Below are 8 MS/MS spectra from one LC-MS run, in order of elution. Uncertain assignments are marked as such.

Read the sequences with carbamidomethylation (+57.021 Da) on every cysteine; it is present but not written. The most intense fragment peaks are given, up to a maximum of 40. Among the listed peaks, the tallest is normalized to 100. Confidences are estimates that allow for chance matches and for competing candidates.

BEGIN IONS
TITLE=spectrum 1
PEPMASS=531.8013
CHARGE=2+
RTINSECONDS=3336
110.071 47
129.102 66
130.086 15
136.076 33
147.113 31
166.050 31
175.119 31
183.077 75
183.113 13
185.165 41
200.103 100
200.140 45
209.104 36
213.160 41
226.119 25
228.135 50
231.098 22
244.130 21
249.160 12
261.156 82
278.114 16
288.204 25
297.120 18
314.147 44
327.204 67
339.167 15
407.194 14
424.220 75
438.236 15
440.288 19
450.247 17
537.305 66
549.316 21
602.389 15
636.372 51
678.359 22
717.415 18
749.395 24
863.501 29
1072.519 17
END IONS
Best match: AQNIVLYNK
Assignment confidence: 99%
Other contenders: none in contention
Labelled peaks: y_1 +K (147.113), y_2 +N (261.156), y_3 +Y (424.220), y_4 +L (537.305), y_5 +V (636.372), y_7 +NI (863.501), b_2 +AQ (200.103), b_3 +N (314.147), y_1-H2O (129.102), y_1-NH3 (130.086), y_2-NH3 (244.130), y_3-NH3 (407.194), b_2-NH3 (183.077), b_3-NH3 (297.120), internal-NI-CO (200.140), internal-NI (228.135), internal-YN (278.114), internal-NIV (327.204), internal-NIVL (440.288), imm Y (136.076)
Probably co-isolated: VLAHVGEHAEVAGFR/3 at m/z 531.28, with y_1 (175.119), b_2 (213.160), y_4 (450.247), y_5 (549.316), y_6 (678.359), y_7 (749.395), y_10 (1072.519)

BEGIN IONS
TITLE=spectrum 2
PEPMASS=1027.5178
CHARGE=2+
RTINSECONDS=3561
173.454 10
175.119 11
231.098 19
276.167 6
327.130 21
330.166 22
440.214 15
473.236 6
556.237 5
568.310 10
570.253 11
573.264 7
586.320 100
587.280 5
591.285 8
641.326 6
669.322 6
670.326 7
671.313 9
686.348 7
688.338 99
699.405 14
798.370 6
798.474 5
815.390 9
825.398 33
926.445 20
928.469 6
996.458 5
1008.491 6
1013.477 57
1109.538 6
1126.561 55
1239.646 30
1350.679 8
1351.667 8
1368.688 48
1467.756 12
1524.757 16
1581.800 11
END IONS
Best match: LSGSQNVEILSTHPSSQNR
Assignment confidence: 99%
Other contenders: none in contention
Labelled peaks: y_1 +R (175.119), y_5 (591.285), y_6 +P (688.338), y_7 +H (825.398), y_8 +T (926.445), y_9 +S (1013.477), y_10 +L (1126.561), y_11 +I (1239.646), y_12 +E (1368.688), y_13 +V (1467.756), y_14 +N (1581.800), b_5 (473.236), b_6 +N (587.280), b_7 +V (686.348), b_8 +E (815.390), b_9 +I (928.469), y_6-H2O (670.326), y_6-NH3 (671.313), y_9-NH3 (996.458), y_10-NH3 (1109.538), y_12-H2O (1350.679), y_12-NH3 (1351.667), b_6-NH3 (570.253), b_7-NH3 (669.322), b_8-NH3 (798.370)

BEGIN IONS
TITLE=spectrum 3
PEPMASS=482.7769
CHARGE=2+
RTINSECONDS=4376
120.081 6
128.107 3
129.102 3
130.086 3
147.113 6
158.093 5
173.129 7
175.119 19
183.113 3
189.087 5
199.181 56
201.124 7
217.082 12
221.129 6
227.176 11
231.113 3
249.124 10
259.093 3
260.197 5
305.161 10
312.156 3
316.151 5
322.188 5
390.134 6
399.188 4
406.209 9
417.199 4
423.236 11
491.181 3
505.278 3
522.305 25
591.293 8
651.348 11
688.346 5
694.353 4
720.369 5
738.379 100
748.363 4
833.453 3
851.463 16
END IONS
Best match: LLSEVTFR
Assignment confidence: 99%
Other contenders: none in contention
Labelled peaks: y_1 +R (175.119), y_2 +F (322.188), y_3 +T (423.236), y_4 +V (522.305), y_5 +E (651.348), y_6 +S (738.379), y_7 +L (851.463), b_2 +LL (227.176), y_1-NH3 (158.093), y_2-NH3 (305.161), y_3-NH3 (406.209), y_4-NH3 (505.278), y_6-H2O (720.369), y_7-H2O (833.453), a_2 (199.181), internal-LS-CO (173.129), internal-LS-H2O (183.113), internal-SE-CO (189.087), internal-LS (201.124), internal-SE (217.082), internal-TF-CO (221.129), internal-TF-H2O (231.113), internal-TF (249.124), internal-SEV (316.151), internal-SEVT (417.199), imm F (120.081)

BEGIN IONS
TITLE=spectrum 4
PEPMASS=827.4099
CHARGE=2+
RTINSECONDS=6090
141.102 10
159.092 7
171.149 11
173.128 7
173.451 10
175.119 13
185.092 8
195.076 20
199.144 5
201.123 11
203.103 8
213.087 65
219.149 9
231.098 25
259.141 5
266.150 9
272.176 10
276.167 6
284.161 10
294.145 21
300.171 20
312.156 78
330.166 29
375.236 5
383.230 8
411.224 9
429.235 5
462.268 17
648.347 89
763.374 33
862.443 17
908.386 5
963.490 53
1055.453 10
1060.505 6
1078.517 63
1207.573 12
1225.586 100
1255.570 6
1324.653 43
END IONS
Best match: ETVVFDTVDWSVTR
Assignment confidence: 99%
Other contenders: none in contention
Labelled peaks: y_1 +R (175.119), y_2 +T (276.167), y_3 +V (375.236), y_4 +S (462.268), y_5 +W (648.347), y_6 +D (763.374), y_7 +V (862.443), y_8 +T (963.490), y_9 +D (1078.517), y_10 +F (1225.586), y_11 +V (1324.653), b_2 +ET (231.098), b_3 +V (330.166), b_4 +V (429.235), y_2-NH3 (259.141), y_9-H2O (1060.505), y_10-H2O (1207.573), b_2-H2O (213.087), b_3-H2O (312.156), b_4-H2O (411.224), a_2 (203.103), internal-VV-CO (171.149), internal-TV-CO (173.128), internal-VV (199.144), internal-TV (201.123), imm W (159.092)

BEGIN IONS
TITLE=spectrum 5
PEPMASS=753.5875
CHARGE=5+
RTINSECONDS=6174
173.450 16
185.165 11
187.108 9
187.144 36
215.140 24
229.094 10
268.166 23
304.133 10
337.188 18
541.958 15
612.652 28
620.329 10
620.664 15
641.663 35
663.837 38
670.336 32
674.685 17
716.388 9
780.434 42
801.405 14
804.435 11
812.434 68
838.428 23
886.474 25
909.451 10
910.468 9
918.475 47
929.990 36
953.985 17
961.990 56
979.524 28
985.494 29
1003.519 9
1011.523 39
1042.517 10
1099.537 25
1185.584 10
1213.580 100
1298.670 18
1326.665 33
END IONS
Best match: [Gln->pyro-Glu]-QLGMTRPAFGGNLMATIVSPDHRPQMATVRPGVM[Oxidation]K
Assignment confidence: 55%
Other contenders: [Gln->pyro-Glu]-QLGMTRPAFGGNLMATIVSPDHRPQM[Oxidation]ATVRPGVMK (prob. 30%)
The site of the modification is ambiguous.
Labelled peaks, assuming the first: y_14^2 (812.434), y_14^3 (541.958), y_16^2 +PD (918.475), y_16^3 (612.652), y_17^2 +S (961.990), y_17^3 (641.663), y_18^2 +V (1011.523), y_18^3 (674.685), b_6 (670.336), b_8 +PA (838.428), b_9 +F (985.494), b_10 +G (1042.517), b_11 +G (1099.537), b_12 +N (1213.580), b_13 +L (1326.665), b_13^2 (663.837), y_14-CH4SO^2 (780.434), y_16-CH4SO^2 (886.474), y_17-CH4SO^2 (929.990), y_18-CH4SO^2 (979.524), a_12 (1185.584), a_13 (1298.670), internal-VS (187.108), internal-TI-CO (187.144), internal-TI (215.140), internal-GGN (229.094), internal-MAT (304.133)

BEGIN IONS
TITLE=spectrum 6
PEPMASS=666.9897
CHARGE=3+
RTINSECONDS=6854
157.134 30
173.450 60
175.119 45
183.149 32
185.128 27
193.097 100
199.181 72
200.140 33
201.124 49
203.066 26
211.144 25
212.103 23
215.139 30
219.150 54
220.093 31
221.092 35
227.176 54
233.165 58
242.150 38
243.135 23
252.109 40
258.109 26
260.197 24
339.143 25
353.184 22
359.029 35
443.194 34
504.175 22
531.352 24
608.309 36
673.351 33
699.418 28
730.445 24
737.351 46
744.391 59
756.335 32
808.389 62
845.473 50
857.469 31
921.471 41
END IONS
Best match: GYIDMEGAIQIAEATM[Oxidation]AAK
Assignment confidence: 90%
Other contenders: none in contention
Labelled peaks: y_6 (608.309), y_7 +E (737.351), y_8 +A (808.389), y_9 +I (921.471), b_2 +GY (221.092), y_2-H2O (200.140), y_2-NH3 (201.124), y_7-CH4SO (673.351), y_8-CH4SO (744.391), y_9-CH4SO (857.469), a_2 (193.097), internal-GAI (242.150), internal-EGA (258.109)

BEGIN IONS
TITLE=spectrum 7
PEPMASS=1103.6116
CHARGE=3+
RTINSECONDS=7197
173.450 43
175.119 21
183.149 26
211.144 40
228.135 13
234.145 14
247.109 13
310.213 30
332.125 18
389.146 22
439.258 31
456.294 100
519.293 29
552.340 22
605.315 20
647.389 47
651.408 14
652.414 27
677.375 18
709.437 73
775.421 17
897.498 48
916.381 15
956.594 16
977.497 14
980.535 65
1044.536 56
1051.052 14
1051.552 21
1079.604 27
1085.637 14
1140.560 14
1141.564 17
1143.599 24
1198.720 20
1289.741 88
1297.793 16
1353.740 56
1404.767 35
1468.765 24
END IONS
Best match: KYNLKPLVEIVATGTGGVDPLVM[Oxidation]GMGPVPAIR
Assignment confidence: 90%
Other contenders: none in contention
Labelled peaks: y_1 +R (175.119), y_4 +PAI (456.294), y_6 +PV (652.414), y_7 +G (709.437), y_9 +GM (897.498), y_10 +M[Oxidation] (1044.536), y_11 +V (1143.599), y_13 +PL (1353.740), y_13^2 (677.375), y_14 +D (1468.765), b_4 (519.293), b_5 +K (647.389), b_8 +PLV (956.594), b_9 +E (1085.637), b_10 +I (1198.720), b_11 +V (1297.793), y_10-CH4SO (980.535), y_11-CH4SO (1079.604), y_13-CH4SO (1289.741), y_14-CH4SO (1404.767), y_15-H2O^2 (775.421), internal-PL-CO (183.149), internal-PL (211.144), internal-NL (228.135), internal-PLV (310.213), internal-PLVE (439.258), internal-PLVEI (552.340), internal-PLVEIV (651.408)

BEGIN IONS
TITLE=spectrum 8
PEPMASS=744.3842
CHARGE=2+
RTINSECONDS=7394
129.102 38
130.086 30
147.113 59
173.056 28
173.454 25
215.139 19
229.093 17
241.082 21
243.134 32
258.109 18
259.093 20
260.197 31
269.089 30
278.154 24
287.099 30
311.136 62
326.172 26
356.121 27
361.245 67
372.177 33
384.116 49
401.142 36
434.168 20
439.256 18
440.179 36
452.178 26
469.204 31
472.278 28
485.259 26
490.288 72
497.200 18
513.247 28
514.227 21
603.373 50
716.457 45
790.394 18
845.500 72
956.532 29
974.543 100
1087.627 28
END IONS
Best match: DGNNLEELIETLK
Assignment confidence: 99%
Other contenders: none in contention
Labelled peaks: y_1 +K (147.113), y_2 +L (260.197), y_3 +T (361.245), y_4 +E (490.288), y_5 +I (603.373), y_6 +L (716.457), y_7 +E (845.500), y_8 +E (974.543), y_9 +L (1087.627), b_2 +DG (173.056), b_3 +N (287.099), b_4 +N (401.142), b_5 +L (514.227), y_1-H2O (129.102), y_1-NH3 (130.086), y_4-H2O (472.278), y_8-H2O (956.532), b_3-H2O (269.089), b_4-NH3 (384.116), b_5-NH3 (497.200), internal-TL (215.139), internal-NN (229.093), internal-EE-H2O (241.082), internal-LE (243.134), internal-EE (259.093), internal-LEE (372.177), internal-LEEL (485.259)

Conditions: Organism: Fusobacterium nucleatum subsp. nucleatum ATCC 23726. Gel band excision with in-gel trypsin digestion, or reduction/alkylation, acetone precipitation, Lys-C/trypsin digestion of total protein; nanoLC-MS/MS on Orbitrap Fusion ETD with EASY-nLC 1000; MaxQuant label-free quantification. The sample: strain: ATCC 23726; material: cells; genome: NZ_CP028109.1. The digestion used trypsin. Mass spectrometer Orbitrap Fusion, fragmentation HCD.